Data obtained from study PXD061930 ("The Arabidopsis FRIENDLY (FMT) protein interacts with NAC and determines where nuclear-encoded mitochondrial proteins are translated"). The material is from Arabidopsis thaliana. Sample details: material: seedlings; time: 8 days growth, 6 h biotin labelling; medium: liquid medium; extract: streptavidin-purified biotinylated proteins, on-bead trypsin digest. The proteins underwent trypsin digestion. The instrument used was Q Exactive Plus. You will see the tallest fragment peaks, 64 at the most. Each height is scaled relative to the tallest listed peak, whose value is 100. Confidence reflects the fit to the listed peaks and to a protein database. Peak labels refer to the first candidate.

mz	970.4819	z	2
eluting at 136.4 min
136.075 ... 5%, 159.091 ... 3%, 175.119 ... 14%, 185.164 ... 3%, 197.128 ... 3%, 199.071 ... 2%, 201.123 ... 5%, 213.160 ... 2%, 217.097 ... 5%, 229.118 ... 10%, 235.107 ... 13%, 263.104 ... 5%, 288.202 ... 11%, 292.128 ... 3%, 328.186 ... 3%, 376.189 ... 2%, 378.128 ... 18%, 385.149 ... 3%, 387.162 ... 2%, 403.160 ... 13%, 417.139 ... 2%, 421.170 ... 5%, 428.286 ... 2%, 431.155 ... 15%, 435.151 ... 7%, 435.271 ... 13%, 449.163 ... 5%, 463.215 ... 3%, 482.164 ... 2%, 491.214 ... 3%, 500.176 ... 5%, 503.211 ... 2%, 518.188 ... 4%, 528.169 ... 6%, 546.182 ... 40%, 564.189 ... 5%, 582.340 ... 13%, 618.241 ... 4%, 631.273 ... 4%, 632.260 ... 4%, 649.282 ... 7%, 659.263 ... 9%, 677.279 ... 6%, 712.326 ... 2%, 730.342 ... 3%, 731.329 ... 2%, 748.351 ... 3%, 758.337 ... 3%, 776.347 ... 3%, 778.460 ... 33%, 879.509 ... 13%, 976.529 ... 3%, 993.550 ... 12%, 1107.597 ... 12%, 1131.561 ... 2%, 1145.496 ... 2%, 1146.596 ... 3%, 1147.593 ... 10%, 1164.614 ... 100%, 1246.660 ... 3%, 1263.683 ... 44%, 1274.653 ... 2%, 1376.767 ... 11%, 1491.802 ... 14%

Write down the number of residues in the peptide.
A total of 17 residues.

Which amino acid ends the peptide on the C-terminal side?
Arginine [R].

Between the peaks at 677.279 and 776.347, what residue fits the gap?
They sit 99.068 apart, and that matches valine (V) (residue mass 99.068).

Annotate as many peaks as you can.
[(175.119, "y1"), (288.202, "y2"), (435.271, "y3"), (582.340, "y4"), (778.460, "y6"), (879.509, "y7"), (993.550, "y8"), (1107.597, "y9"), (1164.614, "y10"), (1263.683, "y11"), (1376.767, "y12"), (1491.802, "y13"), (449.163, "b4"), (564.189, "b5"), (677.279, "b6"), (776.347, "b7"), (976.529, "y8-17"), (1146.596, "y10-18"), (1147.593, "y10-17"), (1246.660, "y11-17"), (431.155, "b4-18"), (546.182, "b5-18"), (659.263, "b6-18"), (758.337, "b7-18"), (421.170, "a4"), (649.282, "a6"), (748.351, "a7"), (185.164, "internal-LV-28"), (197.128, "internal-PV"), (201.123, "internal-DL-28"), (213.160, "internal-LV"), (229.118, "internal-DL"), (235.107, "internal-N[Deamidated]F-28"), (263.104, "internal-N[Deamidated]F"), (328.186, "internal-DLV"), (376.189, "internal-FDL"), (378.128, "internal-N[Deamidated]FD"), (387.162, "internal-GNNT"), (435.151, "internal-GN[Deamidated]FD"), (491.214, "internal-N[Deamidated]FDL")]

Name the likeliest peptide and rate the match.
EGN[Deamidated]FDLVGNNTPVFFIR (confidence 0.95)

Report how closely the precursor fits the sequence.
theoretical_mz=970.4811; error=+0.9 ppm.